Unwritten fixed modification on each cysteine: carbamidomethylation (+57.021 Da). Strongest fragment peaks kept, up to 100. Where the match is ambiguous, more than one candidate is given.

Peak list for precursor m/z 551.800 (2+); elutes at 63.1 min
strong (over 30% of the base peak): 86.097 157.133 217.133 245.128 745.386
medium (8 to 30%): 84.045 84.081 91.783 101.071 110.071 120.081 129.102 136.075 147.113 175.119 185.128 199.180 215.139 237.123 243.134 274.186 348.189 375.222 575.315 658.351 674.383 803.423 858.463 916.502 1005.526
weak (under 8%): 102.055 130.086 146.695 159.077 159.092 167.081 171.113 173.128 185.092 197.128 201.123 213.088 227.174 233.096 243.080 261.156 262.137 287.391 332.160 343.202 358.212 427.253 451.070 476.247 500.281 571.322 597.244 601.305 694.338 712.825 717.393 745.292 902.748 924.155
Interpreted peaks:
- y1 +R, 175.119
- y2 +V, 274.186
- y4 +PE, 500.281
- y5 +A, 571.322
- y6 +S, 658.351
- y7 +S, 745.386
- y8 +L, 858.463
- y9 +F, 1005.526
- b2 +PF, 245.128
- b3 +L, 358.212
- a2, 217.133
- internal SA, 159.077
- internal LS-CO, 173.128
- internal LS, 201.123
- internal FLS, 348.189
- immonium E-H2O, 84.045
- immonium L/I, 86.097
- immonium E, 102.055
- immonium F, 120.081
Suggested sequence: PFLSSAPEVR (99%)
Calculated mass: 1101.5819 Da | Matched intensity: 49% | Cleavages seen: 8 of 9 | From protein: Protein phosphatase 1H (Ppm1h, Q3UYC0) | Position in protein: 407-416 | Taxon: Mus musculus | Order not shown by the fragments: P7-E8

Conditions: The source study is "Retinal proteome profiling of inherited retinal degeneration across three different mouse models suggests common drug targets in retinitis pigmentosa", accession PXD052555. Organism of origin: Mus musculus. Experimental condition: material: retina; genotype: wild type; health: healthy; time: postnatal day 38; setting: dark rearing to postnatal day 28, then cyclic light rearing for 9 days; sex: male. Proteins were digested with trypsin. The peptide ions were fragmented by HCD; the mass spectrometer was Q Exactive.